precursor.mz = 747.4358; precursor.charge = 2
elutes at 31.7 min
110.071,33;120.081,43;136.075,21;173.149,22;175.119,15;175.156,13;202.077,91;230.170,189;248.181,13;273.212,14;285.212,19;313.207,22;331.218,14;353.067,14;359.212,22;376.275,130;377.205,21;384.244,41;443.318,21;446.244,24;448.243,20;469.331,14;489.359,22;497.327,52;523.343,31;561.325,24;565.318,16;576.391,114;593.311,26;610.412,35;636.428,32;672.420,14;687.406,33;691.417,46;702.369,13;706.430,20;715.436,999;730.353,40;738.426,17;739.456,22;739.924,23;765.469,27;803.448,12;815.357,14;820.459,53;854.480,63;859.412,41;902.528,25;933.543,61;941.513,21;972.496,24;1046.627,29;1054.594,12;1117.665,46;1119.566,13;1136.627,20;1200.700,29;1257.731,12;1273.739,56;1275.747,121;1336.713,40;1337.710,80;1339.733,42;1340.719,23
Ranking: {"(tmt)-M(ox)AIIEDSLK(tmt)": "99%"}
Mods: a TMT 6/10/11-plex tag on the N-terminus, oxidation on M1 and a TMT 6/10/11-plex tag on K9 | Calculated monoisotopic mass: 1492.8577 Da | Error: -0.4 ppm | Bonds covered: 8 of 8 | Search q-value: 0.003 | Peptide ends: one end was not made by the enzyme | Order not fixed by the main ion series: none
Peak annotations:
- y1, 376.275
- y2, 489.359
- y3, 576.391
- y4, 691.417
- y5, 820.459
- y6, 933.543
- y7, 1046.627
- y8, 1117.665
- b1, 377.205
- b2, 448.243
- b3, 561.325
- b5, 803.448
- b2-64, 384.244
- b3-64, 497.327
- b4-64, 610.412
- b5-64, 739.456
- b6-64, 854.480
- b7-64, 941.513
- b8-64, 1054.594
- precursor-64^2, 715.436
- precursor-18^2, 738.426
- whole tag, 230.170

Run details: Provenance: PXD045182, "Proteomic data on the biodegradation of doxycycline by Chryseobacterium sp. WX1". This one is from Chryseobacterium sp. P567. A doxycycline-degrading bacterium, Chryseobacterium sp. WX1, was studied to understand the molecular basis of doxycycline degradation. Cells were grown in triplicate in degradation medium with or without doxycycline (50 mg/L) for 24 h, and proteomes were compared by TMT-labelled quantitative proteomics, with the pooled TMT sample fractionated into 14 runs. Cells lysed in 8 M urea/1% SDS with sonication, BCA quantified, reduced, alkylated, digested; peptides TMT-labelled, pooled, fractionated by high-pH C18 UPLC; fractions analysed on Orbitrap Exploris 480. Conditions of this sample: strain: WX1; material: cells; time: 24 h; medium: doxycycline degradation medium. Cleavage enzyme: trypsin. MS/MS on Orbitrap Exploris 480, fragmentation by HCD.